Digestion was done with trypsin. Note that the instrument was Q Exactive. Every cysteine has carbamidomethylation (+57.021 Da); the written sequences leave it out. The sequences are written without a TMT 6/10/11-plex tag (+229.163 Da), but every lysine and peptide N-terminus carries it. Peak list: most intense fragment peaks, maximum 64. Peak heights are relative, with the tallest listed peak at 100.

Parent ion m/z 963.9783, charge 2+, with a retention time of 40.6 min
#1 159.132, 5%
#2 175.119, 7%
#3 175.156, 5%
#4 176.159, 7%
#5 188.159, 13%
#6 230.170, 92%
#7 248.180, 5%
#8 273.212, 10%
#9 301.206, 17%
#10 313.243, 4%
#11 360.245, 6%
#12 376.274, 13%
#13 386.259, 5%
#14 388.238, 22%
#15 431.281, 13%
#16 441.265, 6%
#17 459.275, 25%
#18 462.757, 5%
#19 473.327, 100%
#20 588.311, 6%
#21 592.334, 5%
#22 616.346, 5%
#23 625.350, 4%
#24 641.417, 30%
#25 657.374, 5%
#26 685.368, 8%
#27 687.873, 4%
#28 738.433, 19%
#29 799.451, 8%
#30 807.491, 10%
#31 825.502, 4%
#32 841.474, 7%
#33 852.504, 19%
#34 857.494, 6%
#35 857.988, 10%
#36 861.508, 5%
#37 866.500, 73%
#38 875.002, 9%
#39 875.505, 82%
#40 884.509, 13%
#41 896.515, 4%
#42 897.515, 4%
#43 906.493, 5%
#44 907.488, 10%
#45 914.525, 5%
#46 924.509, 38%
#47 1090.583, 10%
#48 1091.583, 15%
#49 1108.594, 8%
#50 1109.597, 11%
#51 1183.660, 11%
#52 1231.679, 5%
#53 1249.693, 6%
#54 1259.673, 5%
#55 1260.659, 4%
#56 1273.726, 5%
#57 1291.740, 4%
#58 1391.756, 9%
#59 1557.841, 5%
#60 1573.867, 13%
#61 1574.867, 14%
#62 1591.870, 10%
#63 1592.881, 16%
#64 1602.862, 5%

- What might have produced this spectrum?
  {"ASAPERT[Phospho]PS[Phospho]PAPK": "very strong, 99%"}

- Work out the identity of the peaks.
  y2+ (473.327); cleaved tag (230.170); b7-H3PO4+ (924.509); y4+ (641.417); b3+ (459.275); b2+ (388.238); b1+ (301.206); y1+ (376.274); a3+ (431.281); y6-H3PO4+ (807.491); a1+ (273.212); b5+ (685.368); b6+ (841.474); b3-H2O+ (441.265); a2+ (360.245); a5+ (657.374); b7-H3PO4++ (462.757)